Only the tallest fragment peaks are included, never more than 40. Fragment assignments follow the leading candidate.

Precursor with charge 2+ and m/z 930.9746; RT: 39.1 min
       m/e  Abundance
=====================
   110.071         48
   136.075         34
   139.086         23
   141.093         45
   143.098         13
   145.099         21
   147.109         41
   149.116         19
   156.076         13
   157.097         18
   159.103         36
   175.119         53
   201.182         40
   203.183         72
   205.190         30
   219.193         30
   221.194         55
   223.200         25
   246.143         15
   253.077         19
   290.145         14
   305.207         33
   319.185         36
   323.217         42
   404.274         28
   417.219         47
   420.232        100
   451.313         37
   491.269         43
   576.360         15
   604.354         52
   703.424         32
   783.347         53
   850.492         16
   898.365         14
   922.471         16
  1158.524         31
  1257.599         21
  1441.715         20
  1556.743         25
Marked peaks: 175.12 = y1 +R, 417.22 = y3 +NQ, 783.35 = y6 +NHD, 898.37 = y7 +D, 1158.52 = y9 +FI, 1257.60 = y10 +V, 1441.72 = y12 +AL, 420.23 = b1 +[iTRAQ8plex]-D, 491.27 = b2 +A, 604.35 = b3 +L, 703.42 = b4 +V, 850.49 = b5 +F, 576.36 = a3, 922.47 = prec-NH3++, 110.07 = imm H
Candidate peptides:
1. [iTRAQ8plex]-DALVFIDNHDNQR (prob. 99%)
Theoretical neutral mass: 1859.9433 Da | Intensity explained: 42% | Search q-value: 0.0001

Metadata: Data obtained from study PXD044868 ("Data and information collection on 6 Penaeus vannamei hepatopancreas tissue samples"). The origin of the sample is Penaeus vannamei. Experimental condition: material: hepatopancreas; treatment: white spot syndrome virus infection; time: 12 h post infection. Digested with trypsin. Data were collected on Q Exactive HF.